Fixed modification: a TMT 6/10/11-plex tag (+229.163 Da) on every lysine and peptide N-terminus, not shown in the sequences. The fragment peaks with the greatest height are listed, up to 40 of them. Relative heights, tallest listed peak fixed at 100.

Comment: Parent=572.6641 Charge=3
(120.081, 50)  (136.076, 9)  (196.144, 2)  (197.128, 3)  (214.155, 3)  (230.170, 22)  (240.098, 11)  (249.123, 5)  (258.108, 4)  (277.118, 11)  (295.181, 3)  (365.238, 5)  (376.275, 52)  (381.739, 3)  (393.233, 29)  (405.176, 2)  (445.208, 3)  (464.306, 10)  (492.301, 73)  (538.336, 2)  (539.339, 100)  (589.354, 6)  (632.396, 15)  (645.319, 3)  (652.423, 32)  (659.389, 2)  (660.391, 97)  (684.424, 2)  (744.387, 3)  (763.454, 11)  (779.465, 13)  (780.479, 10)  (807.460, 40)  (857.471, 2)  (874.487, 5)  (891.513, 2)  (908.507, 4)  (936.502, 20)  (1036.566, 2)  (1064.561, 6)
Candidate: YVPAFEQLYK
Conf.: 0.99
Competing matches: nothing close
Modified residues: only the fixed ones; Elemental formula: C78[13C]8H128N14[15N]2O20; Cleavages seen: 9 of 9
Ion assignments: 539.34 is y2, 660.39 is b4, 492.30 is b2, 376.28 is y1, 120.08 is immonium F, 807.46 is b5, 652.42 is y3, 393.23 is b1, 230.17 is cleaved tag, 936.50 is b6, 632.40 is a4, 779.47 is a5, 277.12 is internal FE, 240.10 is internal EQ-H2O, 763.45 is y4-NH3, 464.31 is a2, 780.48 is y4, 136.08 is immonium Y, 1064.56 is b7, 589.35 is b3, 365.24 is a1, 249.12 is internal FE-CO, 908.51 is a6, 258.11 is internal EQ, 197.13 is internal VP, 445.21 is internal PAFE, 891.51 is y5-H2O, 405.18 is internal FEQ, 1036.57 is a7

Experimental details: Sample source (organism): Drosophila melanogaster. Conditions of this sample: run type: fraction series; strain: w1118; material: thorax (skeletal muscle), male; mixed conditions: age 1 week and 8 weeks; fraction: 6. Peptides were produced with trypsin as the protease. Peptides were fragmented with HCD and the spectra were recorded on Orbitrap Fusion.